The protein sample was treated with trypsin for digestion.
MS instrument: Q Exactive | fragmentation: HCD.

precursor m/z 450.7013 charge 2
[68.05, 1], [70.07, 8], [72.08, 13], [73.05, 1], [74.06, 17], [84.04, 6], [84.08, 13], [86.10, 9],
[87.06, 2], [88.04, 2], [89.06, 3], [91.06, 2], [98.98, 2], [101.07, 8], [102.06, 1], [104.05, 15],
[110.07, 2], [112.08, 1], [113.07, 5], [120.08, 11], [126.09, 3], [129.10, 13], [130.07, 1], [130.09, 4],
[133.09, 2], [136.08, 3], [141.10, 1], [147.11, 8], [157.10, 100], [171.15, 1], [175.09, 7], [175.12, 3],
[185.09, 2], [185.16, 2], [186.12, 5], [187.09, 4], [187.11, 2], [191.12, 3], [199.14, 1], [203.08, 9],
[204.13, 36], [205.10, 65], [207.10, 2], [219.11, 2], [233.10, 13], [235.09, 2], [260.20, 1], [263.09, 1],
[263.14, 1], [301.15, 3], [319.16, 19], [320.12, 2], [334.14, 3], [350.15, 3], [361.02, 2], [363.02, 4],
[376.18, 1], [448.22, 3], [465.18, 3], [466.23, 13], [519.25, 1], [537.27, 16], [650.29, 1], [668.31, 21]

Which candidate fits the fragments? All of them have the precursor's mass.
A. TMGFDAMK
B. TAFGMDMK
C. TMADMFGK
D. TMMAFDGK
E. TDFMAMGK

Candidate D: TMMAFDGK. The b and y ion matches total 3 for A, 1 for B, 4 for C, 7 for D and 2 for E.

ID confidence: 99%
Fragment ions:
mz,ion
205.10,a(2)
204.13,y(2)
668.31,y(6)
319.16,y(3)
74.06,a(1)
537.27,y(5)
104.05,immonium M
129.10,y(1)-H2O
233.10,b(2)
84.08,immonium K-NH3
466.23,y(4)
120.08,immonium F
203.08,int. MA
147.11,y(1)
175.09,int. MA-CO
186.12,y(2)-H2O
130.09,y(1)-NH3
465.18,int. MAFD
334.14,int. AFD
448.22,y(4)-H2O
301.15,y(3)-H2O
191.12,int. AF-CO
350.15,int. MAF
235.09,int. MM-CO
88.04,immonium D
320.12,int. FDG
187.11,y(2)-NH3
219.11,int. AF
263.09,int. MM
650.29,y(6)-H2O
519.25,y(5)-H2O